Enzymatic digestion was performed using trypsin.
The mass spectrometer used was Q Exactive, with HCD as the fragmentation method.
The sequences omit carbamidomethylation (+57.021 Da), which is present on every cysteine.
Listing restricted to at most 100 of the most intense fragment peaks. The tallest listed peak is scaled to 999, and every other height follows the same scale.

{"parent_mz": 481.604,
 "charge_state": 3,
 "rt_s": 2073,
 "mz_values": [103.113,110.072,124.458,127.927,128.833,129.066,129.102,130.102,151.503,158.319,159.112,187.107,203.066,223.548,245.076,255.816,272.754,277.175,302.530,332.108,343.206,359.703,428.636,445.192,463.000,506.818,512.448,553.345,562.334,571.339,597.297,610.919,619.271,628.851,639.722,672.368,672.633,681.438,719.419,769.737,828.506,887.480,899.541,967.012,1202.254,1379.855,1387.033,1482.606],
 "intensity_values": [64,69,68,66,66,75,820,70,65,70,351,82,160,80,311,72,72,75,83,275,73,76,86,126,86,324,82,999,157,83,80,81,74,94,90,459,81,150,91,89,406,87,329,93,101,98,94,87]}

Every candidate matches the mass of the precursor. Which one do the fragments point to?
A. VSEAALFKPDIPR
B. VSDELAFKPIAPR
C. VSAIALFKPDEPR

The peptide is VSDELAFKPIAPR (B).

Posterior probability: 99%
Explained peaks: 159.112 is a2 | 187.107 is b2 | 203.066 is int(SD) | 245.076 is int(DE) | 277.175 is y5^2 | 332.108 is int(SDE) | 343.206 is y3 | 445.192 is int(SDEL) | 506.818 is y9^2 | 553.345 is y5 | 562.334 is y10-H2O^2 | 571.339 is y10^2 | 628.851 is y11^2 | 672.368 is y12^2 | 681.438 is y6 | 828.506 is y7 | 899.541 is y8